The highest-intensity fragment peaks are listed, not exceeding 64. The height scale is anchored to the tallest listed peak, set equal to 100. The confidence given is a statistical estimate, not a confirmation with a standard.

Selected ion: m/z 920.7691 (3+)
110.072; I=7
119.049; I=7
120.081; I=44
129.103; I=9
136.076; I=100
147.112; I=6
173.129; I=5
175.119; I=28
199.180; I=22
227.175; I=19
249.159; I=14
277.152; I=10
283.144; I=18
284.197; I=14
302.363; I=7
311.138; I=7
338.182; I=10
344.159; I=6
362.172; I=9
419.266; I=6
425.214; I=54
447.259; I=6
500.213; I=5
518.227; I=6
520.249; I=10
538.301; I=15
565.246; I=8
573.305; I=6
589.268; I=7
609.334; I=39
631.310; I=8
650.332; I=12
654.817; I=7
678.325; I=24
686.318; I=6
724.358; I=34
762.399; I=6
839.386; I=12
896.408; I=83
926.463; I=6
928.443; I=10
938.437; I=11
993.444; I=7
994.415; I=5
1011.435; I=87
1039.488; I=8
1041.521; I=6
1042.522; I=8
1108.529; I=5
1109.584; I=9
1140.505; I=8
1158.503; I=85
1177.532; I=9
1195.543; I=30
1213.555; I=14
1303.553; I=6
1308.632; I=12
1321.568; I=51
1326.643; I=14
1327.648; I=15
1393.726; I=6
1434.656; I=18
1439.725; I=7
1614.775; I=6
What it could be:
1. LGIYGC(+71.04)PYTSSILYFDGDDAISYR (leaning)
Peaks accounted for: {"y1 +R": 175.119, "y2 +Y": 338.182, "y3 +S": 425.214, "y4 +I": 538.301, "y5 +A": 609.334, "y6 +D": 724.358, "y7 +D": 839.386, "y8 +G": 896.408, "y9 +D": 1011.435, "y10 +F": 1158.503, "y11 +Y": 1321.568, "y12 +L": 1434.656, "b3 +LGI": 284.197, "b4 +Y": 447.259, "b6 +GC(+71.04)": 678.325, "b8 +PY": 938.437, "b9 +T": 1039.488, "b11 +SS": 1213.555, "b12 +I": 1326.643, "b13 +L": 1439.725, "y9-NH3": 994.415, "y10-H2O": 1140.505, "y11-H2O": 1303.553, "b11-H2O": 1195.543, "b12-H2O": 1308.632, "a4": 419.266, "a6": 650.332, "internal-IL-CO": 199.180, "internal-IL": 227.175, "internal-IY-CO": 249.159, "internal-IY": 277.152, "internal-YF-CO": 283.144, "internal-YF": 311.138, "internal-PYT-H2O": 344.159, "internal-PYT": 362.172, "Imm-F": 120.081, "Imm-Y": 136.076, "b12 isotope": 1327.648}

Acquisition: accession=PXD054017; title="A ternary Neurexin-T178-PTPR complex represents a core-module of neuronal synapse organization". Species in the dataset: Mus musculus and Rattus norvegicus. Digest: trypsin. The peptide ions were fragmented by HCD.